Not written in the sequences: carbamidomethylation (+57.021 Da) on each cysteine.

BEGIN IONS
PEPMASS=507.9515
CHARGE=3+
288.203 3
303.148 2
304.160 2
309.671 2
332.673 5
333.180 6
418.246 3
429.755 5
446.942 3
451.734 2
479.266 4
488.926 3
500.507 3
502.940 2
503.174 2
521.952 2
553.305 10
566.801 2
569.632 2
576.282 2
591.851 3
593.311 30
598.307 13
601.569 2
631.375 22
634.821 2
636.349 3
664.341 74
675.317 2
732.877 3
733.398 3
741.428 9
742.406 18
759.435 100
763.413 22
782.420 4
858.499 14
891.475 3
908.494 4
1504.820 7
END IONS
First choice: HIVENAVQK[hydroxyisobutyryl]ELR
Estimated confidence: probable, 90%
Modified residues: hydroxyisobutyrylation on K9 | Error: +1.0 ppm | Intensity explained: 80% | Cleavages seen: 8 of 11 | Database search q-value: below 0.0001 | Protein: Importin-5 (Ipo5, Q8BKC5) | Position in protein: 540-551 | Precursor neutral mass: 1520.833 Da | Residues whose order the peaks leave open: H1-I2, V3-E4, L11-R12
Peak assignments: 759.435 (y5) | 664.341 (b6) | 593.311 (b5) | 763.413 (b7) | 631.375 (y4) | 742.406 (y5-17) | 858.499 (y6) | 553.305 (b9^2) | 741.428 (y5-18) | 332.673 (b6^2) | 429.755 (y6^2) | 479.266 (b4) | 891.475 (b8) | 288.203 (y2) | 636.349 (y10^2) | 576.282 (b5-17)

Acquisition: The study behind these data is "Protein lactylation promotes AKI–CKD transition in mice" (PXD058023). The specimen is from Mus musculus. Experimental condition: material: kidney. Digested with trypsin. What were the spectra measured on? timsTOF Pro. The peak lists were processed by MaxQuant, which moves fragments of known charge to their 1+ m/z.